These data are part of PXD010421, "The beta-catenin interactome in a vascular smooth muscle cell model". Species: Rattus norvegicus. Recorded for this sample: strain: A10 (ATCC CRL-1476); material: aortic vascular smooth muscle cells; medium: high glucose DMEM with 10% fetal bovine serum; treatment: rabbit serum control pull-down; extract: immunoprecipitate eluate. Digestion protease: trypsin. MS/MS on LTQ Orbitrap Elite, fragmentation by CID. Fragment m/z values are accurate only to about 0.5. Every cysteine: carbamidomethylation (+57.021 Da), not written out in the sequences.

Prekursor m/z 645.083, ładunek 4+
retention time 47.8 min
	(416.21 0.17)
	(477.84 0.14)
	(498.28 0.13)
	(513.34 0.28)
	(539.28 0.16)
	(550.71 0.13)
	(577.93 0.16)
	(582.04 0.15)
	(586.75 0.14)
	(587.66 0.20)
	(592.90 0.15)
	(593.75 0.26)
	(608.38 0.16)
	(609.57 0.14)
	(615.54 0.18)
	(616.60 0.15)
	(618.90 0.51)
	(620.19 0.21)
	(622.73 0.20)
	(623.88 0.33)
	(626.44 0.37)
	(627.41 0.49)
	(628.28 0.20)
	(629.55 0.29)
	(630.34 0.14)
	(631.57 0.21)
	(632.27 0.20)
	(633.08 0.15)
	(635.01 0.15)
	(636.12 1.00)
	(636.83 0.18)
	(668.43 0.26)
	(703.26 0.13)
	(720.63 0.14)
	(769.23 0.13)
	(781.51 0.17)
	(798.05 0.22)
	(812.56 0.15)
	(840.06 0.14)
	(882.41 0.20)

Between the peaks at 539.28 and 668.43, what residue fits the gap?
The peaks are 129.15 apart, matching glutamate (E) with residue mass 129.04.

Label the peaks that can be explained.
m/z 477.84: b9^2+
m/z 513.34: b10^2+ or b15^3+
m/z 539.28: y5
m/z 627.41: y12^2+
m/z 668.43: y6
m/z 720.63: y14^2+
m/z 781.51: y7
m/z 798.05: b16^2+
m/z 812.56: y16^2+
m/z 882.41: y8

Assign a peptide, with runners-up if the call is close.
FSSHESAAHAIVSVNGTTIEGHVVK
Match probability: 0.99

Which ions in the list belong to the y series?
y5, y6, y7, y8, y12, y14 and y16.

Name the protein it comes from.
TIA1 cytotoxic granule-associated RNA binding protein (Tia1, A0A8I6AQH6), residues 257 to 281.

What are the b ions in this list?
b9 and b16.